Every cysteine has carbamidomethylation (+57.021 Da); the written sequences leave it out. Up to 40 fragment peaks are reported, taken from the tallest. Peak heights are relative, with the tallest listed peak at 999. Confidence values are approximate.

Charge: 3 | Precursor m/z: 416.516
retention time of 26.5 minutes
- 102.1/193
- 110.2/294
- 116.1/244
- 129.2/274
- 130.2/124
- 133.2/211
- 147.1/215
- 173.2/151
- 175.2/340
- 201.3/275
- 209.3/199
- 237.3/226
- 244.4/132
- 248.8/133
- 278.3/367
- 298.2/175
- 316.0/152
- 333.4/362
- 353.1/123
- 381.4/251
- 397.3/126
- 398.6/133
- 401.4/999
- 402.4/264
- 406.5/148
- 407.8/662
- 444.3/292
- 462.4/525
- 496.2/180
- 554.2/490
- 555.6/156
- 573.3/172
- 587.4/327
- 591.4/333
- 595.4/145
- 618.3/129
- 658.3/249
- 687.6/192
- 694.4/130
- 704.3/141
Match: KENEEGCPER
Certainty: 0.65
Neutral mass: 1246.526 Da
Labelled peaks: 175.2 is y(1); 401.4 is y(3); 201.3 is y(3)^2+; 618.3 is y(5); 496.2 is y(8)^2+; 316.0 is b(5)^2+; 402.4 is y(3) M+1

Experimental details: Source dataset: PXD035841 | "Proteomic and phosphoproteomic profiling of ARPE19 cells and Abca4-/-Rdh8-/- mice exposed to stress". The study's record names Homo sapiens and Mus musculus. Experimental condition: genotype: Abca4-/-Rdh8-/- double knockout; material: retina. Digested with trypsin. The instrument in this experiment was Orbitrap Fusion Lumos; ions were fragmented by HCD. Low-resolution MS/MS; allow 0.5 m/z on fragment masses.